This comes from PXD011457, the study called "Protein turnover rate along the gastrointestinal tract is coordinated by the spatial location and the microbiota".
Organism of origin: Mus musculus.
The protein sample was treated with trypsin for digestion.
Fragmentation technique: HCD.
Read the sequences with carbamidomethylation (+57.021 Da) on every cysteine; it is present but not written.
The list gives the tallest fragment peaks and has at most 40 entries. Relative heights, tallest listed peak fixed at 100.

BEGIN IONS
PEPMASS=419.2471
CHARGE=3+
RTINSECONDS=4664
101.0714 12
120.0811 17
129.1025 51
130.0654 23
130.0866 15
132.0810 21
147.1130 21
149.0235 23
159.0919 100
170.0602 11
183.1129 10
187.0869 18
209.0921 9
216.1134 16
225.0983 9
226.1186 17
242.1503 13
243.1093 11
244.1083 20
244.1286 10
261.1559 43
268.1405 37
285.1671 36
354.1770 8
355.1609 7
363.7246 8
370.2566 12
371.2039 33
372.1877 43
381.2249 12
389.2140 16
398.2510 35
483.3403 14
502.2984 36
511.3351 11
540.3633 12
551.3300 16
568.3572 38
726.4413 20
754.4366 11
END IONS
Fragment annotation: 147.1130 y1; 261.1559 y2; 389.2140 y3; 502.2984 y4; 285.1671 b2; 398.2510 b3; 511.3351 b4; 568.3572 b5; 754.4366 b6; 129.1025 y1-H2O; 130.0866 y1-NH3; 244.1286 y2-NH3; 371.2039 y3-H2O; 372.1877 y3-NH3; 268.1405 b2-NH3; 381.2249 b3-NH3; 551.3300 b5-NH3; 101.0714 a1; 370.2566 a3; 483.3403 a4; 540.3633 a5; 726.4413 a6; 216.1134 GW-CO internal; 242.1503 IQ internal; 243.1093 QN internal; 244.1083 GW internal; 159.0919 imm(W)
Best hit: QRLLGWIQNK
P(correct): 0.99
Mods: none
Precursor error: -0.2 ppm
Backbone bonds with an ion: 8 of 9
Neutral mass: 1254.719 Da